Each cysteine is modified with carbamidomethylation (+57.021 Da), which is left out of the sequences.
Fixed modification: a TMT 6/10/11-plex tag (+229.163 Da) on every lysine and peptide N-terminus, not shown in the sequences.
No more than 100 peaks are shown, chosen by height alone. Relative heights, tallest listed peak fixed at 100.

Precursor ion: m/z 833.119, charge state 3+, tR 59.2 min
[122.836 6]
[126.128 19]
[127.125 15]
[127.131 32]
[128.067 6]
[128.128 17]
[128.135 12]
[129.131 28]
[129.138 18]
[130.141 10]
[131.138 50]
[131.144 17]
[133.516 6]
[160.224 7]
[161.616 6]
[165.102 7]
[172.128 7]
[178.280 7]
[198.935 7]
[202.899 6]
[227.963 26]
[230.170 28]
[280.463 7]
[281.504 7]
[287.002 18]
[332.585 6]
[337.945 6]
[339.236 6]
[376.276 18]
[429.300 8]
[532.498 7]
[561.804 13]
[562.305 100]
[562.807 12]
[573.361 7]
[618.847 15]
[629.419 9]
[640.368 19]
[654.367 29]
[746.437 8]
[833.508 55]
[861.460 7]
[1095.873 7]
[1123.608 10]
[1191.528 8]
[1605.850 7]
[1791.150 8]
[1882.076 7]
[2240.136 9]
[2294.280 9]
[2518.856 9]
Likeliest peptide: KYEEDLALTDDQNQK [0.90]
Chemical formula: C100[13C]12H180N23[15N]3O37
Share of listed intensity explained: 58%
Order not shown by the fragments: K1-D5, L8-D10, Q12-Q14
Annotated peaks:
m/z 562.305: b5^2
m/z 131.138: reporter
m/z 127.131: reporter
m/z 654.367: b7^2
m/z 129.131: reporter
m/z 230.170: tag ion
m/z 126.128: reporter
m/z 129.138: reporter
m/z 376.276: y1
m/z 128.128: reporter
m/z 131.144: reporter
m/z 127.125: reporter
m/z 618.847: b6^2
m/z 562.807: b5^2 isotope
m/z 128.135: reporter
m/z 130.141: reporter
m/z 1123.608: b5
m/z 746.437: y4
m/z 861.460: y5

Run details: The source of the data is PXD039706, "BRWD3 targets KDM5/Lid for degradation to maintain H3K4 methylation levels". Organism of origin: Drosophila melanogaster. The protein sample was treated with trypsin for digestion. The fragmentation method was HCD, and the measurements were made on Orbitrap Fusion.